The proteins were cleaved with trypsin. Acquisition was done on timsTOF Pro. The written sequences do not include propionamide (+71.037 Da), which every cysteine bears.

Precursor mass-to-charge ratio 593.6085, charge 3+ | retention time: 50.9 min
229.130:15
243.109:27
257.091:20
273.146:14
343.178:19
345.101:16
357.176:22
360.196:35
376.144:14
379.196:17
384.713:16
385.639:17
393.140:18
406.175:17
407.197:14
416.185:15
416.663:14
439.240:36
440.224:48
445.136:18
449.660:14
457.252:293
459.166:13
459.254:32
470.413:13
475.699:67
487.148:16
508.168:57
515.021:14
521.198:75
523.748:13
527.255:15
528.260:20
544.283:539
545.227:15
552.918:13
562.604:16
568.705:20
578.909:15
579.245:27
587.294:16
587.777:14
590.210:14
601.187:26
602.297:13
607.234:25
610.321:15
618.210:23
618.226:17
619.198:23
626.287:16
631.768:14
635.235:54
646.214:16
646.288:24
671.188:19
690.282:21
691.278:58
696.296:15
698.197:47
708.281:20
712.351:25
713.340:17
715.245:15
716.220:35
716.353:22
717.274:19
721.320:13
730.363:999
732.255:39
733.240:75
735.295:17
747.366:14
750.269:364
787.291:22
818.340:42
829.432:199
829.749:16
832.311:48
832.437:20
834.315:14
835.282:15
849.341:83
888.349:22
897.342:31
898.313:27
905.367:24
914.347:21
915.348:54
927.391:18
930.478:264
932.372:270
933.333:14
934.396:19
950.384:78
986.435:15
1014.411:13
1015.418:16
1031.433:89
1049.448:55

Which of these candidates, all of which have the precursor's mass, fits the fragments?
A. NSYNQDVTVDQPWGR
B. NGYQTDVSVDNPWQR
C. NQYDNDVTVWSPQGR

Selected: C, NQYDNDVTVWSPQGR. Match counts for b and y ions: 0 for A, 0 for B and 15 for C.

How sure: 0.99
Marked peaks: 229.13 = y4^2, 243.11 = b2, 345.10 = internal DND, 357.18 = y6-NH3^2, 360.20 = y3, 393.14 = internal YDN, 406.18 = b3, 439.24 = y4-H2O, 440.22 = y4-NH3, 457.25 = y4, 508.17 = internal YDND, 521.20 = b4, 527.26 = y5-NH3, 544.28 = y5, 618.21 = b5-NH3, 635.24 = b5, 712.35 = y6-H2O, 713.34 = y6-NH3, 730.36 = y6, 732.26 = b6-H2O, 733.24 = b6-NH3, 750.27 = b6, 829.43 = y7, 832.31 = b7-NH3, 849.34 = b7, 930.48 = y8, 932.37 = b8-H2O, 950.38 = b8, 1031.43 = b9-H2O, 1049.45 = b9